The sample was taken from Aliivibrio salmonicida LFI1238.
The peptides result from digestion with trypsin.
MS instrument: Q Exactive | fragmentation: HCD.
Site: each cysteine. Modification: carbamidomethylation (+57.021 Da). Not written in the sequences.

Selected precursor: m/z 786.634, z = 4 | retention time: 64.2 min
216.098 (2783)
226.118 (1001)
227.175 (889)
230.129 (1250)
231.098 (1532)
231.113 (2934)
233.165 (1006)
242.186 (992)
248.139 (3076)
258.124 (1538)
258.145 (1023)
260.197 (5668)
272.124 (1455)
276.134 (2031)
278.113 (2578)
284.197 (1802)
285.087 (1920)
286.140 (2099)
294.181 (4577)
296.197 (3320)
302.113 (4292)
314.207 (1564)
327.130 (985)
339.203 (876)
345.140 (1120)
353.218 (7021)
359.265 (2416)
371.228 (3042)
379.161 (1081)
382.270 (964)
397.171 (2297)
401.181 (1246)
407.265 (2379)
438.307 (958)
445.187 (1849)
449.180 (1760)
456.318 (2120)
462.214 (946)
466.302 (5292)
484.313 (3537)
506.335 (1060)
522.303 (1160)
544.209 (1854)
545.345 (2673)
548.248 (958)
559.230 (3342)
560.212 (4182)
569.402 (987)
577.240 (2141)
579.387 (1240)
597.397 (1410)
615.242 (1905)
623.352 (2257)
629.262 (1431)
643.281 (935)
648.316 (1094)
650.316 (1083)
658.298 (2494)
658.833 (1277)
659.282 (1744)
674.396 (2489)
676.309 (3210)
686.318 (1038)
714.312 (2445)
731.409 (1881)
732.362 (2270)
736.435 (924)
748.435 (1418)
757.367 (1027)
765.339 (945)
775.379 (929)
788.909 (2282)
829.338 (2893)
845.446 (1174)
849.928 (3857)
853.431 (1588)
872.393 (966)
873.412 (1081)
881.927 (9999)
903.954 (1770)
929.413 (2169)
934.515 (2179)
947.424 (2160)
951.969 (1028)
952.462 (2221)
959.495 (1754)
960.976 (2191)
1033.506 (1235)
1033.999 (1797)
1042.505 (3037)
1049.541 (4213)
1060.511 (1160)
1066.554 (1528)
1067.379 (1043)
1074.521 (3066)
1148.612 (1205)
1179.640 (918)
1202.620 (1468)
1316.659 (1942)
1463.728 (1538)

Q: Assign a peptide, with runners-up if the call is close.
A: QFWDVVDGLYNTELFNKDNNGEWVLK [99%]

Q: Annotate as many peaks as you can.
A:
mz,ion
216.10,int. NT
231.10,int. TE
242.19,y2-H2O
248.14,a2
258.12,b2-H2O
260.20,y2
272.12,int. VDG
276.13,b2
278.11,int. YN
286.14,int. DGL
302.11,int. WD
327.13,int. NTE-H2O
345.14,int. NTE
359.27,y3
379.16,int. YNT
401.18,int. WDV
445.19,b3-NH3
449.18,int. FWD
462.21,b3
545.35,y4
548.25,int. FWDV
559.23,b4-H2O
560.21,b4-NH3
577.24,b4
648.32,a5
650.32,y11-NH3^2+
658.30,b5-H2O
658.83,y11^2+
659.28,b5-NH3
676.31,b5
731.41,y6
732.36,y12^2+
757.37,b6-H2O
775.38,b6
788.91,y13^2+
845.45,y7
853.43,y14^2+
872.39,b7-H2O
903.95,y15^2+
929.41,b8-H2O
947.42,b8
951.97,y16-H2O^2+
952.46,y16-NH3^2+
959.50,y8
960.98,y16^2+
1033.51,y17-H2O^2+
1034.00,y17-NH3^2+
1042.51,y17^2+
1060.51,b9
1074.52,y9
1202.62,y10
1316.66,y11
1463.73,y12
Probably co-isolated: ISLLGIPPSDM[+15.9949]AVDWNQVIFK [z=3] - y2 294.18, b3 314.21, y3 407.27, b5 484.31, y4 506.34, b6 597.40, y6 748.44, y7 934.52, y8 1049.54, y9 1148.61